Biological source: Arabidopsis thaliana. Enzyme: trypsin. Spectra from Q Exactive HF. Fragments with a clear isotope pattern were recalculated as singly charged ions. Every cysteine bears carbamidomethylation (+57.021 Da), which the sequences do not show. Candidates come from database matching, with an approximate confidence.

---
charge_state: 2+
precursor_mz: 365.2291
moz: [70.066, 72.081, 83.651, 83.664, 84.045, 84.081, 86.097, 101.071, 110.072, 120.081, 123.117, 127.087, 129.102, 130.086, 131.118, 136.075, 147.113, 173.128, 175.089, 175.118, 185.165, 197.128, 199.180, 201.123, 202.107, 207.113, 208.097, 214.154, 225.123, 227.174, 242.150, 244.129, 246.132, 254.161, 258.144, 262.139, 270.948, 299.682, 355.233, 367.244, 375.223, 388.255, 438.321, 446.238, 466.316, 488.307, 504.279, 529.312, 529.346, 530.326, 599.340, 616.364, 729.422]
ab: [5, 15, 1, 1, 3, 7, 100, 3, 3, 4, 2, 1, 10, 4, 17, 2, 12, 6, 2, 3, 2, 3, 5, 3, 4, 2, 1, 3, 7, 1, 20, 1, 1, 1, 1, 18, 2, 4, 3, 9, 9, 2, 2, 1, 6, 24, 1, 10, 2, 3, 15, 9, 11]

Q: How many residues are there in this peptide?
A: The peptide has 7 residues.

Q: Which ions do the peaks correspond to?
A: y1 +K = 147.113, y2 +S[Formyl] = 262.139, y3 +L = 375.223, y4 +L = 488.307, b3 +GAL = 242.150, b4 +L = 355.233, y1-18 = 129.102, y1-17 = 130.086, y2-18 = 244.129, a2 = 101.071, a3 = 214.154, internal LL-28 = 199.180, internal LL = 227.174, K-17 immonium = 84.081, L/I immonium = 86.097

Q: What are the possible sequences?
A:
* GALLLS[Formyl]K (90%)

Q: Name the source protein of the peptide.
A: Probable phosphoinositide phosphatase SAC9 (SAC9, Q7XZU0), residues 1126 to 1132; the same sequence is also encoded elsewhere (other genes: 4).